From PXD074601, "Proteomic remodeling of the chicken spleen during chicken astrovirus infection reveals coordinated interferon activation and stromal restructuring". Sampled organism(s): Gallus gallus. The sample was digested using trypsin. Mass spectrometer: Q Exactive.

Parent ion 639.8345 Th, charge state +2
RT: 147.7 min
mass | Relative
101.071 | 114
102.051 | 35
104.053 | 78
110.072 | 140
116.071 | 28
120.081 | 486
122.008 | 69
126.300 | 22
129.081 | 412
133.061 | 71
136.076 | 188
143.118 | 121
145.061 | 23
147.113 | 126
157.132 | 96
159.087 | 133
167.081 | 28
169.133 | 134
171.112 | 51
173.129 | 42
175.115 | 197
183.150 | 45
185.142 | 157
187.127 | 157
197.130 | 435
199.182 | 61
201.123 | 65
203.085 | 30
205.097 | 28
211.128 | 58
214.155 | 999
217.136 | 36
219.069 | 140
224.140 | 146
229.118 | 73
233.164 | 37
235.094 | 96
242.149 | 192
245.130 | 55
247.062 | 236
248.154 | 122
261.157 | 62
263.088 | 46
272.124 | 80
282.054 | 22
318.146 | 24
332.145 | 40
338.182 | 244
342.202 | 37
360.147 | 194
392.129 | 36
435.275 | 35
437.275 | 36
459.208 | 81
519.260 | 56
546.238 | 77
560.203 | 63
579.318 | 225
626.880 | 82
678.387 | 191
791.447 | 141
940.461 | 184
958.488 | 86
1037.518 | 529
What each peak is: 101.071 = a1, 104.053 = M immonium, 147.113 = y1, 214.155 = a2, 224.140 = b2-H2O, 242.149 = b2, 318.146 = internal VSM, 459.208 = internal PC[Methylthio]IV, 519.260 = y9++, 546.238 = internal PC[Methylthio]IVS, 579.318 = y5, 678.387 = y6, 940.461 = y8, 1037.518 = y9
Candidates:
- QIPC[Methylthio]IVSMLTK (confidence 95%)
Molecular formula: C55H99N13O15S3
Theoretical neutral mass: 1277.6546 Da
Precursor error: -0.1 ppm
Bonds covered: 5 of 10
Precursor neutral mass: 1277.654 Da